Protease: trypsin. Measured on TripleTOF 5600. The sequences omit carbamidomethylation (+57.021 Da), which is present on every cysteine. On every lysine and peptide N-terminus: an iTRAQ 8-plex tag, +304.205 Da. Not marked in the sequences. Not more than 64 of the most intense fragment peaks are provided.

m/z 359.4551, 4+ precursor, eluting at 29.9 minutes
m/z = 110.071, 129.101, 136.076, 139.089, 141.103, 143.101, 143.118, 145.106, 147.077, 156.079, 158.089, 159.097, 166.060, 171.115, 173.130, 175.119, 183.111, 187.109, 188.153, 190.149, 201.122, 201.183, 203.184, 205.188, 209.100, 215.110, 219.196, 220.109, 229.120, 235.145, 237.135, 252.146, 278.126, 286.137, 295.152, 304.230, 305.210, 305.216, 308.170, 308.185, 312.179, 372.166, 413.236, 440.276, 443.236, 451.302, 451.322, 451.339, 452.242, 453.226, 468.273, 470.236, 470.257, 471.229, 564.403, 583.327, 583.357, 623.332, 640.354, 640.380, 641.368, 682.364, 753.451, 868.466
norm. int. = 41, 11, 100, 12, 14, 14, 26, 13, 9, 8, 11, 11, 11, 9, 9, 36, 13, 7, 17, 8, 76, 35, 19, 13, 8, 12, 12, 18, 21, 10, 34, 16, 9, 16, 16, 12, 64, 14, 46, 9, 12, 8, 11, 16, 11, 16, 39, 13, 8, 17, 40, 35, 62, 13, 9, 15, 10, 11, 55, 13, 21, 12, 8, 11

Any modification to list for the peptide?
No.

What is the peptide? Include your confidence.
YVDLGLGTHR
Certainty: 99%

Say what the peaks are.
immonium H 110.071; immonium Y 136.076; y1-NH3 158.089; y1 175.119; y2-NH3 295.152; cleaved tag 305.210; y2 312.179; a1 440.276; y4-H2O 452.242; y4-NH3 453.226; b1 468.273; y5 583.327; y6-NH3 623.332; y6 640.354; b3 682.364; y7 753.451; y8 868.466